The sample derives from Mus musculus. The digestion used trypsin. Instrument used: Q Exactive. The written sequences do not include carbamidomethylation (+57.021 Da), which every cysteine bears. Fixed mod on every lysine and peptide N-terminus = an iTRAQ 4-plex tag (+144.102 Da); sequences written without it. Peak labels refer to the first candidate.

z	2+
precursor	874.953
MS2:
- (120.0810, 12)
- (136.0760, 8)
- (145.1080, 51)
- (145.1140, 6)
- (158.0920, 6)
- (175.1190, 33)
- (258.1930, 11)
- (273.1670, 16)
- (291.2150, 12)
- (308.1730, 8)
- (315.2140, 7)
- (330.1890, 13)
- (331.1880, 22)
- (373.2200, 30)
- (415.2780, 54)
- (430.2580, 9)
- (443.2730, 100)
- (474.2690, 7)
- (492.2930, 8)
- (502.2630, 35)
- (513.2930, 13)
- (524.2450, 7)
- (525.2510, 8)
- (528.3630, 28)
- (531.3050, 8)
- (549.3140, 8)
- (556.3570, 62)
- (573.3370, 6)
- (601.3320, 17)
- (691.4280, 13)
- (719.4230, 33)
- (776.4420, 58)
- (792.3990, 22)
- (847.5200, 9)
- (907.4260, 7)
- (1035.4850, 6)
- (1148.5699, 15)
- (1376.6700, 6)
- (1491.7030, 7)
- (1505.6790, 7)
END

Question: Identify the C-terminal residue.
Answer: That is arginine (R).

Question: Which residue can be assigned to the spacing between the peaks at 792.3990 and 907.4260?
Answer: The gap amounts to 115.0270; the matching residue is aspartate (D) at residue mass 115.0269.

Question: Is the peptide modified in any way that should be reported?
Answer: No, none.

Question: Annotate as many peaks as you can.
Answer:
y1 +R 175.1190
y4 +FLN 549.3140
y6 +NE 792.3990
y7 +D 907.4260
y8 +Q 1035.4850
y9 +L 1148.5699
y11 +EV 1376.6700
y12 +D 1491.7030
b1 +I 258.1930
b2 +D 373.2200
b3 +E 502.2630
b4 +V 601.3320
y1-NH3 158.0920
y4-H2O 531.3050
a3 474.2690
a4 573.3370
immonium F 120.0810
intact tag 145.1080

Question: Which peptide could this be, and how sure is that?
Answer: IDEVLQDNEFLNR, secure

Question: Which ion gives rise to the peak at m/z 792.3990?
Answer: What appears at m/z 792.3990 is y6, namely the last 6 residues (NEFLNR), charge 1+.